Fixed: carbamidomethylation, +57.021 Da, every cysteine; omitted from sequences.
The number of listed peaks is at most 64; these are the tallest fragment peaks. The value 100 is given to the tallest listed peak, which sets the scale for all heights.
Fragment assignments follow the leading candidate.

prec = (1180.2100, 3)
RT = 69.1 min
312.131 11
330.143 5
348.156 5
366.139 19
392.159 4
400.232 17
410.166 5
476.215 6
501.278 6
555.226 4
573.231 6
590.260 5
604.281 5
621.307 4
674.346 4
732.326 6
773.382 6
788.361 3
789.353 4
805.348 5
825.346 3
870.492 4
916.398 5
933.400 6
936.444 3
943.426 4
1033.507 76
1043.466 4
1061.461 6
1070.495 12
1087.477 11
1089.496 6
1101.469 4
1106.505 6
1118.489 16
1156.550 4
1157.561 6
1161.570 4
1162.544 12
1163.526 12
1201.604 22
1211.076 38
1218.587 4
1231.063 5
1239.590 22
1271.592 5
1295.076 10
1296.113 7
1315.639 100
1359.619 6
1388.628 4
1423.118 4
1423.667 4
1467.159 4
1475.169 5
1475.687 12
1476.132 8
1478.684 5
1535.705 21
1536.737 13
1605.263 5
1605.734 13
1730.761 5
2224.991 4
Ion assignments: 312.131: b4-H2O | 330.143: b4 | 348.156: internal-PYS | 400.232: y3 | 410.166: b5-NH3 | 476.215: internal-TNPY | 501.278: y4 | 573.231: b6-NH3 | 590.260: b6 | 732.326: internal-PYSQQQ | 773.382: y7 | 805.348: b8 | 933.400: b9 | 936.444: y8 | 1033.507: y9 | 1043.466: b10-H2O | 1061.461: b10 | 1070.495: y20++ | 1101.469: b11-NH3 | 1118.489: b11 | 1161.570: y10 | 1162.544: y22++ | 1211.076: y23++ | 1218.587: y11 | 1231.063: y24-NH3++ | 1239.590: y24++ | 1295.076: y25-NH3++ | 1315.639: y12 | 1475.169: y28++ | 1478.684: y13 | 1535.705: y14 | 1605.263: y30++
Candidate sequences:
1. GGTNPYSQQQGPPSGPQQGHGYPGQPYGSQTPQR (secure, 99%)
Mods: none | Chemical formula: C151H220N48O52 | Calculated mass: 3537.6046 Da | Mass error: +1.0 ppm | Bond coverage: 18 of 33 | From protein: AT-rich interactive domain-containing protein 1A (ARID1A, O14497) | Protein's organism: Homo sapiens | Order taken from the database: G1-N4, P5-Y6, S7-Q8, P13-S14, G15-H20, G28-Q30, P32-R34

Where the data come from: Sample source (organism): Homo sapiens. Experimental condition: strain: OVISE; material: cultured cells; genotype: ARID1A mutant with tet-inducible wild-type ARID1A; treatment: doxycycline (ARID1A induction); dose: 1 µg/ml; time: 96 h; medium: RPMI 1640 with 10% fetal calf serum. Tandem mass spectra were obtained by HCD.